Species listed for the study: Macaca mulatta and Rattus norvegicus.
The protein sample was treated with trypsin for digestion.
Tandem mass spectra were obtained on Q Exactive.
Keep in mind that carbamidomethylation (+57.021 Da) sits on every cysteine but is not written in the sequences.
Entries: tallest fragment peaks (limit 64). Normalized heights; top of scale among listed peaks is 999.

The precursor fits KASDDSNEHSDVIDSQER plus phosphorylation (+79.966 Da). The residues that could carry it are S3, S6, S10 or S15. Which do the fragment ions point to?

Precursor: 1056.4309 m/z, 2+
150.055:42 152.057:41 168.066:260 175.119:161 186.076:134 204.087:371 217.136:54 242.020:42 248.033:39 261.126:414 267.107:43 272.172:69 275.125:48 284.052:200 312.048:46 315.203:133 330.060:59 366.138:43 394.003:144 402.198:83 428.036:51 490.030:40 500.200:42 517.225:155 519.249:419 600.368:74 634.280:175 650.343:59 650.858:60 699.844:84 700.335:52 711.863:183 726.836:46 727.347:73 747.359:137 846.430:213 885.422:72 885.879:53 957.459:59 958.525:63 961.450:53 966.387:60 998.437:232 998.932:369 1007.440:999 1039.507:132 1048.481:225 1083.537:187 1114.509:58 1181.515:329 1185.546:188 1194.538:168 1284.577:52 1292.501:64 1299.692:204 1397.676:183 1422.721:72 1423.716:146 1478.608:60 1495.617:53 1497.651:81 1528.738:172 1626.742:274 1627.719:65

The evidence from b4 at 402.198 and b5 at 517.225 fits S6 and not S3. Agreement with y9 at 1048.481 and y10 at 1185.546 is found for S6 but not for S10. For y4 at 519.249, y7 at 846.430 and y9 at 1048.481, S6 gives a match and placement on S15 gives none. The peptide is KASDDS(+79.97)NEHSDVIDSQER; the site is S6.

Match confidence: very strong, 99%
Marked peaks: 175.119 = y1 | 402.198 = b4 | 500.200 = b5-NH3 | 517.225 = b5 | 519.249 = y4 | 634.280 = y5 | 747.359 = y6 | 846.430 = y7 | 961.450 = y8 | 966.387 = b9-H3PO4 | 1007.440 = prec-H3PO4^2+ | 1048.481 = y9 | 1185.546 = y10 | 1495.617 = b14-H3PO4 | 1497.651 = y13-H3PO4